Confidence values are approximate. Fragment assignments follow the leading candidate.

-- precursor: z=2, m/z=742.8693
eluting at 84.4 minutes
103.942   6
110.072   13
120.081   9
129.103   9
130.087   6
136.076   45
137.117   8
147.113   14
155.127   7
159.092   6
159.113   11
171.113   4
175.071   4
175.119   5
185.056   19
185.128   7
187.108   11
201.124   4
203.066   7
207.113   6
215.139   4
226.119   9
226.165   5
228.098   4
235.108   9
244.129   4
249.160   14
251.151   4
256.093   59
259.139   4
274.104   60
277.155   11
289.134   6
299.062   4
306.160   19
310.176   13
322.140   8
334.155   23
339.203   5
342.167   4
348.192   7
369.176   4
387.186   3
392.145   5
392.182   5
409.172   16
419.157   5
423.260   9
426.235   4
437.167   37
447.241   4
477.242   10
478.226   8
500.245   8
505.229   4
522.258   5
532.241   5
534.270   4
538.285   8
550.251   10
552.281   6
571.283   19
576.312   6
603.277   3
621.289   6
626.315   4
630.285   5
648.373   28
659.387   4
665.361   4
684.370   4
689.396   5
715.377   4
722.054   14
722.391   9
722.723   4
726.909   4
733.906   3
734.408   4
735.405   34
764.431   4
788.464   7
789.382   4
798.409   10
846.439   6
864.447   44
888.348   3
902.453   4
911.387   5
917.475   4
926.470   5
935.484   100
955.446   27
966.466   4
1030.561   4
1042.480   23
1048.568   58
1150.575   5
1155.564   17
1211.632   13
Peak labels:
mz,ion
147.113,y1+
310.176,y2+
423.260,y3+
648.373,y5+
735.405,y6+
864.447,y7+
935.484,y8+
1048.568,y9+
1211.632,y10+
203.066,b2+
274.104,b3+
437.167,b4+
550.251,b5+
621.289,b6+
129.103,y1-H2O+
130.087,y1-NH3+
846.439,y7-H2O+
917.475,y8-H2O+
1030.561,y9-H2O+
185.056,b2-H2O+
256.093,b3-H2O+
419.157,b4-H2O+
532.241,b5-H2O+
603.277,b6-H2O+
175.071,a2+
409.172,a4+
522.258,a5+
185.128,int. LA
207.113,int. AY-CO
226.119,int. PQ
235.108,int. AY
249.160,int. YL-CO
277.155,int. YL
322.140,int. SAY
339.203,int. PQL
348.192,int. AYL
426.235,int. SPQL
136.076,Y immonium
First choice: DSAYLAQ(deam)SPQLYK [99%]
Modified residues: deamidation on Q7
Elemental formula: C67H101N15O23
Theoretical neutral mass: 1483.7195 Da
Share of listed intensity explained: 61%
Backbone bonds with an ion: 10 of 12
Protein match: Aspartate--tRNA ligase, cytoplasmic (AspRS, Q9XYM1)
Location: 272-284
Species: Drosophila melanogaster

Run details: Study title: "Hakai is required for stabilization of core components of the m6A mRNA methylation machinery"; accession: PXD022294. This sample is of Drosophila melanogaster origin. Experimental condition: strain: S2R+; material: cells; silac mix: Hakai knockdown (heavy) vs lacZ control knockdown (light), forward. Peptides were produced with trypsin as the protease. The measurements used Q Exactive Plus as the mass spectrometer and HCD for fragmentation.